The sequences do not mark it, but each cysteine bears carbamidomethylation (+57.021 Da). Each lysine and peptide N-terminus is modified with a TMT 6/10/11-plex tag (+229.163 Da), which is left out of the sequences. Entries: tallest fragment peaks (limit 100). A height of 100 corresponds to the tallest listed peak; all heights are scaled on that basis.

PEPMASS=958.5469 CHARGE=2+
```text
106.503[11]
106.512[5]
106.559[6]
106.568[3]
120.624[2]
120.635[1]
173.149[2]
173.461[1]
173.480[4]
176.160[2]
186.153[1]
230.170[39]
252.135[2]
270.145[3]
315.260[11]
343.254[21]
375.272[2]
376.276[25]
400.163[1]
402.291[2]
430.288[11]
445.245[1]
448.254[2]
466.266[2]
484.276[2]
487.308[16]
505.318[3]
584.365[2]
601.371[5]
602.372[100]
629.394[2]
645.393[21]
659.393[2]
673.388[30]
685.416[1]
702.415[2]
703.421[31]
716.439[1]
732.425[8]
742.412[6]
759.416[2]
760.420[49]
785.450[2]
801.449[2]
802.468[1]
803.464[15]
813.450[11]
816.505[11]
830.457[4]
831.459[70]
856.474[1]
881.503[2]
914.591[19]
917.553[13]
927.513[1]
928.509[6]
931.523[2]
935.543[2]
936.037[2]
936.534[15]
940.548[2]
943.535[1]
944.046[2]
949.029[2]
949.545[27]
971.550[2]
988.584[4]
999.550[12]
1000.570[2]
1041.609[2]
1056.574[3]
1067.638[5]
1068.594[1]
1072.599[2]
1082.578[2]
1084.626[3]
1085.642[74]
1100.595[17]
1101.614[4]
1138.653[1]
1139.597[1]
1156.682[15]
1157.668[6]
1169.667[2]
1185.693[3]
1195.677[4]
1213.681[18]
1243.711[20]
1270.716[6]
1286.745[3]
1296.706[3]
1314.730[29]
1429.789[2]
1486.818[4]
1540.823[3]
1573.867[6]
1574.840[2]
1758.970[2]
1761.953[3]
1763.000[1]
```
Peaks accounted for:
m/z 376.276: y1
m/z 505.318: y2
m/z 602.372: y3
m/z 703.421: y4
m/z 816.505: y5
m/z 917.553: y6
m/z 988.584: y7
m/z 1085.642: y8
m/z 1156.682: y9
m/z 1243.711: y10
m/z 1429.789: y11
m/z 1486.818: y12
m/z 343.254: b1
m/z 430.288: b2
m/z 487.308: b3
m/z 673.388: b4
m/z 760.420: b5
m/z 831.459: b6
m/z 928.509: b7
m/z 999.550: b8
m/z 1100.595: b9
m/z 1213.681: b10
m/z 1314.730: b11
m/z 1540.823: b13
m/z 584.365: y3-H2O
m/z 685.416: y4-H2O
m/z 1067.638: y8-H2O
m/z 742.412: b5-H2O
m/z 813.450: b6-H2O
m/z 1082.578: b9-H2O
m/z 1195.677: b10-H2O
m/z 1296.706: b11-H2O
m/z 315.260: a1
m/z 402.291: a2
m/z 645.393: a4
m/z 732.425: a5
m/z 803.464: a6
m/z 971.550: a8
m/z 1072.599: a9
m/z 949.545: prec-H2O 2+
m/z 252.135: internal PAT-H2O
m/z 270.145: internal PAT
m/z 484.276: internal PATLT
m/z 230.170: cleaved tag
Best hit: LSGWSAPATLTPEK
Estimated probability: 0.99
Elemental formula: C82[13C]8H144N18[15N]2O25
Theoretical neutral mass: 1915.0821 Da
Precursor error: -1.5 ppm
Matched intensity: 81%
Backbone bonds with an ion: 13 of 13
Neutral mass: 1915.079 Da
Order not shown by the fragments: none

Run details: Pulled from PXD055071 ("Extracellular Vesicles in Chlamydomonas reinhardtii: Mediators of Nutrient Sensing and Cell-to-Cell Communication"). Origin (species): Chlamydomonas reinhardtii. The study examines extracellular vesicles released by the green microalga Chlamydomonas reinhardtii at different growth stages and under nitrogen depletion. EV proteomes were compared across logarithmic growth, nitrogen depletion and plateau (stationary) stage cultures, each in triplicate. Sample conditions: material: extracellular vesicles from culture medium. The proteins underwent trypsin digestion. The peptide ions were fragmented by HCD; the mass spectrometer was Orbitrap Fusion.